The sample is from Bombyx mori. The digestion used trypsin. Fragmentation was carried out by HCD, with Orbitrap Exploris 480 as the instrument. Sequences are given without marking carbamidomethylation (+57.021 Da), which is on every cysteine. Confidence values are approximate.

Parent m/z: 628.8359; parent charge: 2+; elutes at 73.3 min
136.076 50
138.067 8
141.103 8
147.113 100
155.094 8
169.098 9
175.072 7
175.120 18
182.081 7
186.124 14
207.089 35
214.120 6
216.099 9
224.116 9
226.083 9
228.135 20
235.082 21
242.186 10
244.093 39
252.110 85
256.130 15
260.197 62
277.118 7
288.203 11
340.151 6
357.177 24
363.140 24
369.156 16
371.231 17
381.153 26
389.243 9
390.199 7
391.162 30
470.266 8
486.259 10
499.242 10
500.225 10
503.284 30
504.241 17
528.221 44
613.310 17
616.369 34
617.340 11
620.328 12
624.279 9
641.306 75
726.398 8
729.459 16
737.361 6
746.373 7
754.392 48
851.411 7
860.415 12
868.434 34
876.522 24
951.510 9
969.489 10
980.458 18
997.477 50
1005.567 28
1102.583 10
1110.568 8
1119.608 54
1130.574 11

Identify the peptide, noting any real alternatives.
  HNEFILNELK (confidence 99%)

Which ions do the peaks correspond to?
y1 147.113, int NE-CO 216.099, a2 224.116, int NE-H2O 226.083, int LN 228.135, b2-NH3 235.082, y2-H2O 242.186, int NE 244.093, b2 252.110, y2 260.197, int EF 277.118, int LNE 357.177, b3-H2O 363.140, y3-H2O 371.231, b3 381.153, y3 389.243, int NEF 391.162, y4-NH3 486.259, b8 2+ 499.242, a4 500.225, y4 503.284, b4 528.221, a5 613.310, y5 616.369, p-NH3 2+ 620.328, b5-NH3 624.279, b5 641.306, a6 726.398, y6 729.459, b6-NH3 737.361, b6 754.392, b7-NH3 851.411, b7 868.434, y7 876.522, b8-NH3 980.458, b8 997.477, y8 1005.567, y9-NH3 1102.583, b9 1110.568, y9 1119.608

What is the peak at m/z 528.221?
It is b4 at m/z 528.221: the first 4 residues (HNEF), charge 1+.

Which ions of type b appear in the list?
b2, b3, b4, b5, b6, b7, b8 and b9.